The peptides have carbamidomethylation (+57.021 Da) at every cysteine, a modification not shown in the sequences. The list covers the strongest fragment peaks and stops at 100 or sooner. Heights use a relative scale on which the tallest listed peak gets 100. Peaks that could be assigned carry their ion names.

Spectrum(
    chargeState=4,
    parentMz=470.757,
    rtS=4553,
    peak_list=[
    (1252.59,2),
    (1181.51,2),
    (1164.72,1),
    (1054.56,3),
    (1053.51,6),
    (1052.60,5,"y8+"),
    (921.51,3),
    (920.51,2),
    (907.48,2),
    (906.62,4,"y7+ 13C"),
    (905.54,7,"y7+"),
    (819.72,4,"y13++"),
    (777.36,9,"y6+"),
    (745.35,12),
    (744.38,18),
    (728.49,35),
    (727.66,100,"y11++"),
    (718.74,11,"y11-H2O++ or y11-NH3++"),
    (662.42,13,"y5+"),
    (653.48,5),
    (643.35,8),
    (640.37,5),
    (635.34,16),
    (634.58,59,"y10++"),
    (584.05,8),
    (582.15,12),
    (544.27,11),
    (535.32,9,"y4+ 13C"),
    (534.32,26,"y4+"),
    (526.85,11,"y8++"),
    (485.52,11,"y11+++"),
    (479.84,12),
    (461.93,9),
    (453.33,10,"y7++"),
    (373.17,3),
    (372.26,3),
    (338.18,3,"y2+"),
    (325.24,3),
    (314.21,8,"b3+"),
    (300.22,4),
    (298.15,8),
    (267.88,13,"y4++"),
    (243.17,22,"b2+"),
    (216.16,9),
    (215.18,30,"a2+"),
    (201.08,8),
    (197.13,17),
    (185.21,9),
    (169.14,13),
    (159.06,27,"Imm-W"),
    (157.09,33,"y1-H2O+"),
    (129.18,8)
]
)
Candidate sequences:
1. IEAIWSQFKDKPVYR (prob. 99%)
Share of listed intensity explained: 62%

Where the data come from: Material from Danio rerio was analysed. Conditions of this sample: material: extracellular vesicles. Proteolytic enzyme: trypsin. Note that the data were acquired on LTQ Orbitrap with HCD fragmentation. The fragment scans are low resolution (about ±0.5 m/z).